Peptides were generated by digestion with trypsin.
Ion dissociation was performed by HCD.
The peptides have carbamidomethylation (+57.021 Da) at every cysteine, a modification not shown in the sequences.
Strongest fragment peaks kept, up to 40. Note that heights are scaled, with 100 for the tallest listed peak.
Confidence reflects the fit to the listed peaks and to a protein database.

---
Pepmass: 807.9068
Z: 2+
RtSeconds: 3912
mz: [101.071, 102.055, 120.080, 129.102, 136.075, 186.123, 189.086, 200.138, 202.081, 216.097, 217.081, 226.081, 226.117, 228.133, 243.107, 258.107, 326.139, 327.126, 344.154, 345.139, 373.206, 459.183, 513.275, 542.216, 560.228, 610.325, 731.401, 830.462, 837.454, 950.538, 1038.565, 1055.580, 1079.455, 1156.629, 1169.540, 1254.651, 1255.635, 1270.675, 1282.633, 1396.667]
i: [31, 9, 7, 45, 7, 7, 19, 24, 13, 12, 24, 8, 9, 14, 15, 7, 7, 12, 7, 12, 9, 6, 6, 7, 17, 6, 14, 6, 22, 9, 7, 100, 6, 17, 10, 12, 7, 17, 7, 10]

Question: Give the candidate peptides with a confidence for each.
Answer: SEQNTPQVREINIS
Estimated confidence: 99%
Runners-up: none close

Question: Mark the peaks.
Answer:
imm Q	101.071
imm E	102.055
a2	189.086
int(QV-CO)	200.138
int(NT)	216.097
b2	217.081
int(PQ)	226.117
int(QV)	228.133
int(QN)	243.107
int(EQ)	258.107
b3-H2O	327.126
int(QNT)	344.154
b3	345.139
b4	459.183
int(QVRE)	513.275
b5-H2O	542.216
b5	560.228
int(PQVRE)	610.325
y6	731.401
y7	830.462
y9-NH3	1038.565
y9	1055.580
y10	1156.629
b10	1169.540
y11	1270.675
b11	1282.633
b12	1396.667

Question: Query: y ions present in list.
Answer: y6, y7, y9, y10 and y11.

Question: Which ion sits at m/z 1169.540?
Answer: The peak at m/z 1169.540 is b10: the first 10 residues (SEQNTPQVRE), charge 1+.